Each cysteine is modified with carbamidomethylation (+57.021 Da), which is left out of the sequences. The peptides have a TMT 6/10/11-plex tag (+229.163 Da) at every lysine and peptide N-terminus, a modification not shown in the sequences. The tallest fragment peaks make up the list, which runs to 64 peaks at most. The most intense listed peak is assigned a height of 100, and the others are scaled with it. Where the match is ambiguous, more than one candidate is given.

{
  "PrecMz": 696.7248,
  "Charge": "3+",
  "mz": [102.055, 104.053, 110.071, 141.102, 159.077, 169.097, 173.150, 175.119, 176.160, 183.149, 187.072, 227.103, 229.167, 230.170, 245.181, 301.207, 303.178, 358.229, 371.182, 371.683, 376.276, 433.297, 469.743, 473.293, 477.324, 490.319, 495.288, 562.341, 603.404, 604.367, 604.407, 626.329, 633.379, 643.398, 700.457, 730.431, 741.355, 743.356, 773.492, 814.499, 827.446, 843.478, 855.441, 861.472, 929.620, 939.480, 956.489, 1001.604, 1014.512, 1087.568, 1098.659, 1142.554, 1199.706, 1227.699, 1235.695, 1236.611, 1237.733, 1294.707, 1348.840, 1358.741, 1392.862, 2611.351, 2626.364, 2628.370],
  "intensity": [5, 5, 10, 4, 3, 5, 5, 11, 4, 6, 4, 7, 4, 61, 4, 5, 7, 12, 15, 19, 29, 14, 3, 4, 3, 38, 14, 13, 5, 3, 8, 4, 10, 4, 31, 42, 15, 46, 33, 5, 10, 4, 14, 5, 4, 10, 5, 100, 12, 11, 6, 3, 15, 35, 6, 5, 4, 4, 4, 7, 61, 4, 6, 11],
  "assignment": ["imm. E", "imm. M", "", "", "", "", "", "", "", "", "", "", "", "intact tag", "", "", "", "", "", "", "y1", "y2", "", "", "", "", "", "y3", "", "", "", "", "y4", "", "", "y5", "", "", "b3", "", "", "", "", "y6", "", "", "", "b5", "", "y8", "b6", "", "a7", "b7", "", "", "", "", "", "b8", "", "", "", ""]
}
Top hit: KADLDPEMPAEGK [high]
Mods: only the fixed ones
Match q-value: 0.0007
Source protein: Protein FAM83D (FAM83D, Q9H4H8)
Position in protein: 343-355
Observed mass: 2087.153 Da
Order not fixed by the main ion series: K1-D3, L4-D5

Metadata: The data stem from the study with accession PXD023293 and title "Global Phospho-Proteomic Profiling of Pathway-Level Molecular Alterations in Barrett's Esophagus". Sample organism: Homo sapiens. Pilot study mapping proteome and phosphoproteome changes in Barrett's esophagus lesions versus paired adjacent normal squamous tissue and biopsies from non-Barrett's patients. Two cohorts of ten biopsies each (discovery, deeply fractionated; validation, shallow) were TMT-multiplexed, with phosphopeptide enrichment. The proteins were cleaved with trypsin. The instrument used was Q Exactive HF-X. Multiply charged fragments may be listed at their singly charged m/z, since the data were charge-deconvoluted.